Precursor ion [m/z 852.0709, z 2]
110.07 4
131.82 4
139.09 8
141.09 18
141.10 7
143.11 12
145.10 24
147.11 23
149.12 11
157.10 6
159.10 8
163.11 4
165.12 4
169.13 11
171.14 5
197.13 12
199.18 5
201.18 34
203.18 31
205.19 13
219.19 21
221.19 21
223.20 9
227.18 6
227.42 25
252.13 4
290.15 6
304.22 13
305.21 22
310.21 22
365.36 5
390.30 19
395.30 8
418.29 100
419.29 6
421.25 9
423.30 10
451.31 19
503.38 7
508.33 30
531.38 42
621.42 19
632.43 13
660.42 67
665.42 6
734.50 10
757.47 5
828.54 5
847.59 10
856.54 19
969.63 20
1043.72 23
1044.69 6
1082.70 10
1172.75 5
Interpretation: [iTRAQ8plex]-LLEPVLLLGK[iTRAQ8plex] (confidence 0.99)
Modified residues: an iTRAQ 8-plex tag on the N-terminus and an iTRAQ 8-plex tag on K10
Calculated monoisotopic mass: 1702.1218 Da
Explained intensity: 56%
Taxon: Capra hircus
Neutral mass: 1702.127 Da
Order not shown by the fragments: none
Marked peaks: y1 = 451.31 | y2 = 508.33 | y3 = 621.42 | y4 = 734.50 | y5 = 847.59 | y7 = 1043.72 | y8 = 1172.75 | b1 = 418.29 | b2 = 531.38 | b3 = 660.42 | b4 = 757.47 | b5 = 856.54 | b6 = 969.63 | b7 = 1082.70 | a1 = 390.30 | a2 = 503.38 | a3 = 632.43 | a5 = 828.54 | internal-PV-CO = 169.13 | internal-PV = 197.13 | internal-LL-CO = 199.18 | internal-LL = 227.18 | internal-PVLL = 423.30 | intact tag = 305.21

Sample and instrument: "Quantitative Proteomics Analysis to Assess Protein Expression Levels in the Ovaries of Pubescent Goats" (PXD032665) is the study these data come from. Organism: Capra hircus. Recorded for this sample: strain: Anhui white goat; material: ovary; itraq mix: prepubertal and pubertal ovaries. enzyme=trypsin. Spectra from Q Exactive HF.